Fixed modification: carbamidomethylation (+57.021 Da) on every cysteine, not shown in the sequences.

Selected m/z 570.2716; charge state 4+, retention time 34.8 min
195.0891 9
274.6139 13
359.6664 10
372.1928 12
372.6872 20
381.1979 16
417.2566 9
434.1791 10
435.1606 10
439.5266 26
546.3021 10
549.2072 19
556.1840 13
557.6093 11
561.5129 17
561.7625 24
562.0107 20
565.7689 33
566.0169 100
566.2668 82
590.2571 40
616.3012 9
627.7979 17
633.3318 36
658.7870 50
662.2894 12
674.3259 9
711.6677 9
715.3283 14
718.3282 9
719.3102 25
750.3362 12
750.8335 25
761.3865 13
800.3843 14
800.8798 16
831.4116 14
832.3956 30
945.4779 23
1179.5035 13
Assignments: 417.2566 = y3+ +RNK, 546.3021 = y4+ +E, 633.3318 = y5+ +S, 761.3865 = y6+ +Q, 381.1979 = y6++, 1179.5035 = y10+, 590.2571 = y10++, 658.7870 = y11++ +H, 439.5266 = y11+++, 715.3283 = y12++ +L, 800.3843 = y14++ +GL, 674.3259 = y18+++, 616.3012 = y5-NH3+, 372.1928 = y6-H2O++, 372.6872 = y6-NH3++, 434.1791 = b4-H2O+, 435.1606 = b4-NH3+, 549.2072 = b5-NH3+, 274.6139 = b5-H2O++, 662.2894 = b6-NH3+, 718.3282 = b7-H2O+, 719.3102 = b7-NH3+, 359.6664 = b7-H2O++, 831.4116 = b8-H2O+, 832.3956 = b8-NH3+, 945.4779 = b9-NH3+, 627.7979 = b12-NH3++, 750.3362 = b14-H2O++, 750.8335 = b14-NH3++, 565.7689 = precursor-H2O++++, 566.0169 = precursor-NH3++++, 195.0891 = GH internal, 566.2668 = precursor-NH3++++ isotope, 800.8798 = y14++ isotope
Best match: QEGHNLGLLHGDMDQSERNK
Confidence: 0.90
Mods: none | Formula: C92H148N32O34S | Precursor error: +0.7 ppm | Matched intensity: 89% | Organism: Homo sapiens | Measured neutral mass: 2277.057 Da

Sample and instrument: The specimen is from Homo sapiens. Sample conditions: strain: U2OS; extract: His10-SUMO-2 conjugate purification (denaturing). Enzyme used for proteolysis: trypsin. Ions fragmented via HCD.